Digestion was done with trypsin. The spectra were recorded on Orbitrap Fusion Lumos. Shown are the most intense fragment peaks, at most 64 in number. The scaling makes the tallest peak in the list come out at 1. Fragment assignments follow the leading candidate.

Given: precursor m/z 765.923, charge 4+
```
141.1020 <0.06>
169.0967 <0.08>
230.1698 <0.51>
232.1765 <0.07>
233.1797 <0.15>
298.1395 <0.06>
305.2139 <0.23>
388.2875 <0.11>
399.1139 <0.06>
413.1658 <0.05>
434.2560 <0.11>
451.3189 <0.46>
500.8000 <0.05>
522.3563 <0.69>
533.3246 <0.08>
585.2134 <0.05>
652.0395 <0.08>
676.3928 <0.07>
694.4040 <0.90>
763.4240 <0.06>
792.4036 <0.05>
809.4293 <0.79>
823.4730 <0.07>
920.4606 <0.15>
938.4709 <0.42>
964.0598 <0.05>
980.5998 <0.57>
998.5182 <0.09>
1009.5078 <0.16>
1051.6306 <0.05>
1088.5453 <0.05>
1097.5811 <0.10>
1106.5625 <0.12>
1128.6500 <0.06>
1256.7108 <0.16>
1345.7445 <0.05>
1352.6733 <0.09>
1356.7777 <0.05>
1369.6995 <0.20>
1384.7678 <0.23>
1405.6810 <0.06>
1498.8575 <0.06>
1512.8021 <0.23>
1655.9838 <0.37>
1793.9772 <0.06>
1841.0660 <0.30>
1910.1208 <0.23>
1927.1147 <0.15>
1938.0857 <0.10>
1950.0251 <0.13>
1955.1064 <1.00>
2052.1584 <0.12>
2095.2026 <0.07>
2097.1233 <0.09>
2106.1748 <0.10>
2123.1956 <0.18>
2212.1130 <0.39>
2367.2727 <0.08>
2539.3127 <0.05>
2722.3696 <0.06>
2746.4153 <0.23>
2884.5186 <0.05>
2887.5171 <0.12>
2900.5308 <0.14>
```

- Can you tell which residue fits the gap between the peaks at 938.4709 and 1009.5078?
  gap=71.0369; residue=alanine (A); residue mass=71.0371

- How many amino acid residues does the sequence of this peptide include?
  19 amino acid residues.

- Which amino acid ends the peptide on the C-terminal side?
  Lysine, K.

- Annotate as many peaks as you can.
    451.3189 y1
  522.3563 y2
  694.4040 y4
  809.4293 y5
  938.4709 y6
  1009.5078 y7
  1106.5625 y8
  1405.6810 y11
  980.5998 b4
  1051.6306 b5
  1655.9838 b8
  1841.0660 b10
  1955.1064 b11
  2052.1584 b12
  2123.1956 b13
  2367.2727 b15
  2539.3127 b17
  676.3928 y4-H2O
  792.4036 y5-NH3
  920.4606 y6-H2O
  1088.5453 y8-H2O
  1938.0857 b11-NH3
  2106.1748 b13-NH3
  1927.1147 a11
  2095.2026 a13
  141.1020 int. PA-CO
  169.0967 int. PA
  298.1395 int. PAE
  413.1658 int. PAEN[Deamidated]
  585.2134 int. PAEN[Deamidated]GD
  305.2139 intact tag

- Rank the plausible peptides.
  [TMTpro]-GK[TMTpro]ADAGK[TMTpro]DANNPAEN[Deamidated]GDAK[TMTpro], 99%